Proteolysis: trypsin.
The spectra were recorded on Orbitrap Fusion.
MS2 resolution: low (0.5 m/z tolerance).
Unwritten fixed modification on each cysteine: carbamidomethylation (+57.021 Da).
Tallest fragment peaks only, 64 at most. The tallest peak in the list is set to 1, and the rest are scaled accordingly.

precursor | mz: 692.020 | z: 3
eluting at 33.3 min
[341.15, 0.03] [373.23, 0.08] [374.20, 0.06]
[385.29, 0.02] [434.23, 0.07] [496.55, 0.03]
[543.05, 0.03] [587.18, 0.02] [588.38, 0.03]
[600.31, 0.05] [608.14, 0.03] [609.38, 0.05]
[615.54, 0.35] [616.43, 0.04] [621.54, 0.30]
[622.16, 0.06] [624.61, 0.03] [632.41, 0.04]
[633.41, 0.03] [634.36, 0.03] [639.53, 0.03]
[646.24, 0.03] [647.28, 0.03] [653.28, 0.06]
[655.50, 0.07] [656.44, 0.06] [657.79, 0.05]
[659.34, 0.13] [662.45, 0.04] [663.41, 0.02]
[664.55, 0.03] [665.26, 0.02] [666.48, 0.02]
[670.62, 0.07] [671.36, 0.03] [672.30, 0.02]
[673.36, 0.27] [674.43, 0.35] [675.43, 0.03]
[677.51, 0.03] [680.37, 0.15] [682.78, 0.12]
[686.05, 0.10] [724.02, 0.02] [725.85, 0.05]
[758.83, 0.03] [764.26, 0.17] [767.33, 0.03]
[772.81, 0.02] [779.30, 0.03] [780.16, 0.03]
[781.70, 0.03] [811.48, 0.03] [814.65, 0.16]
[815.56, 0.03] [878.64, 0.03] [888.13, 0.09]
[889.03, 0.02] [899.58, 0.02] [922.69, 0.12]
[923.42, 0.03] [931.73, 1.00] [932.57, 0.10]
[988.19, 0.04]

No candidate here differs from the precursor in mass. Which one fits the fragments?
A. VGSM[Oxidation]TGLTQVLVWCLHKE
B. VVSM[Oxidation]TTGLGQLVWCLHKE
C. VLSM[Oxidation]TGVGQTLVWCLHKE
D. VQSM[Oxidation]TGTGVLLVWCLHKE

Candidate C: VLSM[Oxidation]TGVGQTLVWCLHKE. b and y ion matches: 6 for A, 4 for B, 10 for C and 5 for D.

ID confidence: almost certain
Explained peaks:
764.26 y13^2
814.65 y14^2
888.13 y15^2
931.73 y16^2
621.54 y16^3
659.34 y17^3
922.69 y16-18^2
615.54 y16-18^3